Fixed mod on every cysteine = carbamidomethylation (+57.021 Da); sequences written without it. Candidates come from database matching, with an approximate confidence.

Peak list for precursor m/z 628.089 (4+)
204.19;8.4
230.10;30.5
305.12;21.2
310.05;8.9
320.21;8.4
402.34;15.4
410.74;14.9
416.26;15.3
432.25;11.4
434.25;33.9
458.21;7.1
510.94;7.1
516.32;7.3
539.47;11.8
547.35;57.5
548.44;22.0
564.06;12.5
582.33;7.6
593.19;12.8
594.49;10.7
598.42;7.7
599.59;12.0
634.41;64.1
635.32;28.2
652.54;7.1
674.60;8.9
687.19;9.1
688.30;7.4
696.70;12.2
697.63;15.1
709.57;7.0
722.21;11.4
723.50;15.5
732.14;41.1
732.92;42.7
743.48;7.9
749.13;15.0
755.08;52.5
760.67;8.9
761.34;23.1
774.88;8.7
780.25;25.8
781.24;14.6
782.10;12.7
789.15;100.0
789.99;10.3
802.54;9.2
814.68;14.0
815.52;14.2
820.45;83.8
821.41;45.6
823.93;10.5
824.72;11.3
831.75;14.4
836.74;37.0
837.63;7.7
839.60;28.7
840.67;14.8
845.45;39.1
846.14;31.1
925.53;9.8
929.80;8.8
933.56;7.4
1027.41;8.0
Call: TQPIVLGTASADHTALLWSIETGK
Match probability: 99%
Modifications: none
Molecular formula: C112H181N29O36
Explained intensity: 51%
Cleavages seen: 12 of 23
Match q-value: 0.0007
Order not fixed by the main ion series: T1-Q2, P3-V5, T8-A15, G23-K24
Fragment ions:
204.19;8.4 [y(2)]
230.10;30.5 [b(2)]
305.12;21.2 [y(3)]
310.05;8.9 [unassigned]
320.21;8.4 [unassigned]
402.34;15.4 [unassigned]
410.74;14.9 [y(7)(2+)]
416.26;15.3 [y(4)-H2O]
432.25;11.4 [unassigned]
434.25;33.9 [y(4)]
458.21;7.1 [unassigned]
510.94;7.1 [unassigned]
516.32;7.3 [unassigned]
539.47;11.8 [b(5)]
547.35;57.5 [y(5)]
548.44;22.0 [y(5) iso1]
564.06;12.5 [unassigned]
582.33;7.6 [unassigned]
593.19;12.8 [unassigned]
594.49;10.7 [unassigned]
598.42;7.7 [unassigned]
599.59;12.0 [unassigned]
634.41;64.1 [y(6)]
635.32;28.2 [y(6) iso1]
652.54;7.1 [b(6)]
674.60;8.9 [unassigned]
687.19;9.1 [unassigned]
688.30;7.4 [unassigned]
696.70;12.2 [unassigned]
697.63;15.1 [unassigned]
709.57;7.0 [b(7)]
722.21;11.4 [unassigned]
723.50;15.5 [b(15)-H2O(2+)]
732.14;41.1 [b(15)(2+)]
732.92;42.7 [unassigned]
743.48;7.9 [unassigned]
749.13;15.0 [unassigned]
755.08;52.5 [unassigned]
760.67;8.9 [unassigned]
761.34;23.1 [unassigned]
774.88;8.7 [unassigned]
780.25;25.8 [unassigned]
781.24;14.6 [unassigned]
782.10;12.7 [unassigned]
789.15;100.0 [b(16)(2+)]
789.99;10.3 [unassigned]
802.54;9.2 [unassigned]
814.68;14.0 [unassigned]
815.52;14.2 [unassigned]
820.45;83.8 [y(7)]
821.41;45.6 [y(7) iso1]
823.93;10.5 [unassigned]
824.72;11.3 [unassigned]
831.75;14.4 [unassigned]
836.74;37.0 [unassigned]
837.63;7.7 [unassigned]
839.60;28.7 [unassigned]
840.67;14.8 [unassigned]
845.45;39.1 [b(17)(2+)]
846.14;31.1 [unassigned]
925.53;9.8 [unassigned]
929.80;8.8 [y(18)(2+) or b(18)-H2O(2+)]
933.56;7.4 [y(8)]
1027.41;8.0 [unassigned]

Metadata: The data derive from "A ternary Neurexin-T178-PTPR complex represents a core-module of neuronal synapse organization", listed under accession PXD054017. The study's record names Mus musculus and Rattus norvegicus. Sample conditions: material: brain membrane fraction; treatment: affinity purification with anti-NRX1-3; method: Orbitrap Elite, CID top10. Proteins were proteolysed with trypsin. Fragments were measured at unit resolution, so match them within 0.5 m/z.